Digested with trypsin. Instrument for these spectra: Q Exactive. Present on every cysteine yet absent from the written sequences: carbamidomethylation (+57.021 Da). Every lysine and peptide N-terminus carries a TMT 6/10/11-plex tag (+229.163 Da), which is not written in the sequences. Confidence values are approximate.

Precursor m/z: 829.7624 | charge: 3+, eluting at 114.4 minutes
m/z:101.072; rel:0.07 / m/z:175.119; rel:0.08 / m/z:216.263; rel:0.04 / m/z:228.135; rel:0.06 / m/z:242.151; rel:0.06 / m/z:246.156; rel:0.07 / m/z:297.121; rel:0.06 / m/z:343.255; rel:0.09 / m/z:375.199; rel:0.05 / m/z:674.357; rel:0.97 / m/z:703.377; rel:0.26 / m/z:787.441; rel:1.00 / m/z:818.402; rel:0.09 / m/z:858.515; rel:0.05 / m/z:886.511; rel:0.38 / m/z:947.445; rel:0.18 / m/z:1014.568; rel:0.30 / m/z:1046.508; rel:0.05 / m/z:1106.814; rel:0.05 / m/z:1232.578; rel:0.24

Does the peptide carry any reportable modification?
No, none to report.

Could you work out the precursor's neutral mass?
The neutral mass is 2486.265 Da, from (m/z − 1.00728) × 3.

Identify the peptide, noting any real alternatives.
LESDLVQIQGEVEDTVQEAR [99%]

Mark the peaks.
y1	175.119
y2	246.156
y3	375.199
y6	703.377
y7	818.402
y8	947.445
y9	1046.508
y11	1232.578
b1	343.255
b4	674.357
b5	787.441
b6	886.511
b7	1014.568
a6	858.515
int. VQ	228.135
int. QI	242.151
imm. Q	101.072

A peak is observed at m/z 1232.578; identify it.
m/z 1232.578: y11, the last 11 residues (GEVEDTVQEAR), charge 1+.

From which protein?
Myosin heavy chain 4 (myhc4, A2BGX6), residues 1732 to 1751.

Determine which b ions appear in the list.
b1, b4, b5, b6 and b7.

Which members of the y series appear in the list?
y1, y2, y3, y6, y7, y8, y9 and y11.